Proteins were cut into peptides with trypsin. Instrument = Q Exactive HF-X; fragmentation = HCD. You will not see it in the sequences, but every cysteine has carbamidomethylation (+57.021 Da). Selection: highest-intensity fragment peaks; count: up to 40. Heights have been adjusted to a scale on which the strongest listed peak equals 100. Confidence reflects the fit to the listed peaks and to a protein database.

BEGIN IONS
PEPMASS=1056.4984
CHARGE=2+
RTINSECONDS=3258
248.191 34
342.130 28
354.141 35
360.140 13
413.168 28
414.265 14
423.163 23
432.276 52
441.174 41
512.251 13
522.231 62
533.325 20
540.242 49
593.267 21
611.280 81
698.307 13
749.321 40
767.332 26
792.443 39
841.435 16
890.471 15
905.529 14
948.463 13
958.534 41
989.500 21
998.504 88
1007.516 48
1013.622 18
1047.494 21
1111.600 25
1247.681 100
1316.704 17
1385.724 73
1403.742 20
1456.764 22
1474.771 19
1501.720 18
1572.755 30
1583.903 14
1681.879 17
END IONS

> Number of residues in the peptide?
Residue count: 21.

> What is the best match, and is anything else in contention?
TDHSVASS(+79.97)PSSAISTATPSPK(+4.03), almost certain, 98%

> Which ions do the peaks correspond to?
| m/z | ion |
|---|---|
| 248.191 | y2+ |
| 354.141 | b3+ |
| 414.265 | y4-H2O+ |
| 423.163 | b4-H2O+ |
| 432.276 | y4+ |
| 441.174 | b4+ |
| 512.251 | a5+ |
| 522.231 | b5-H2O+ |
| 533.325 | y5+ |
| 540.242 | b5+ |
| 593.267 | b6-H2O+ |
| 611.280 | b6+ |
| 698.307 | b7+ |
| 767.332 | b8-H3PO4+ |
| 792.443 | y8+ |
| 905.529 | y9+ |
| 948.463 | y19++ |
| 1007.516 | prec-H3PO4++ |
| 1047.494 | prec-H2O++ |
| 1247.681 | y13+ |
| 1316.704 | y14-H3PO4+ |
| 1403.742 | y15-H3PO4+ |
| 1474.771 | y16-H3PO4+ |
| 1501.720 | y15+ |
| 1572.755 | y16+ |

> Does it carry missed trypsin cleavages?
Zero missed sites.

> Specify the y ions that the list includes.
y2, y4, y5, y8, y9, y13, y15, y16 and y19.

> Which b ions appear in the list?
b3, b4, b5, b6 and b7.

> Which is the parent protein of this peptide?
Histone demethylase UTY (UTY, O14607), residues 758 to 778.